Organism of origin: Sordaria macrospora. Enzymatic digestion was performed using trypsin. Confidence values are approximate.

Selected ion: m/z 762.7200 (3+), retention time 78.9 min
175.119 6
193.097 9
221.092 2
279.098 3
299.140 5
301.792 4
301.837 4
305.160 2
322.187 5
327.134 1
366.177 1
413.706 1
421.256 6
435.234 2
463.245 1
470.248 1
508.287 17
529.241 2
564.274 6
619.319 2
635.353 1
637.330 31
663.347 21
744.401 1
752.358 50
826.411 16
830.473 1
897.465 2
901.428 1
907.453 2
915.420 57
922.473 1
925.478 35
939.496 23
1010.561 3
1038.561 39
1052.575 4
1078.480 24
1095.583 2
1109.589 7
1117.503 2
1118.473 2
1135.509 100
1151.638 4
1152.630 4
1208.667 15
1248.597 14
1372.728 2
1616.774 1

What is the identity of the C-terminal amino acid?
It is arginine (R).

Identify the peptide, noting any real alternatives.
#1 VPSIHEVYLIGYYDESVFR, 98%

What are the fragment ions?
175.119	y1
322.187	y2
421.256	y3
508.287	y4
637.330	y5
752.358	y6
915.420	y7
1078.480	y8
1135.509	y9
1248.597	y10
663.347	b6
925.478	b8
463.245	b8^2+
1038.561	b9
1151.638	b10
1208.667	b11
305.160	y2-NH3
619.319	y5-H2O
1117.503	y9-H2O
1118.473	y9-NH3
744.401	b7-H2O
635.353	a6
1010.561	a9
193.097	internal-GY-CO
221.092	internal-GY
279.098	internal-YD
299.140	internal-YY-CO
327.134	internal-YY
366.177	internal-HEV
435.234	internal-PSIH
529.241	internal-HEVY
564.274	internal-PSIHE

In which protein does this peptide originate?
Mannose-1-phosphate guanyltransferase (SMACR_06963, A0A8S8ZJ48), residues 64 to 82.

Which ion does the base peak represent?
The peak at m/z 1135.509 is the ion y9, which here means the last 9 residues (GYYDESVFR), charge 1+.

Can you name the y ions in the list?
y1, y2, y3, y4, y5, y6, y7, y8, y9 and y10.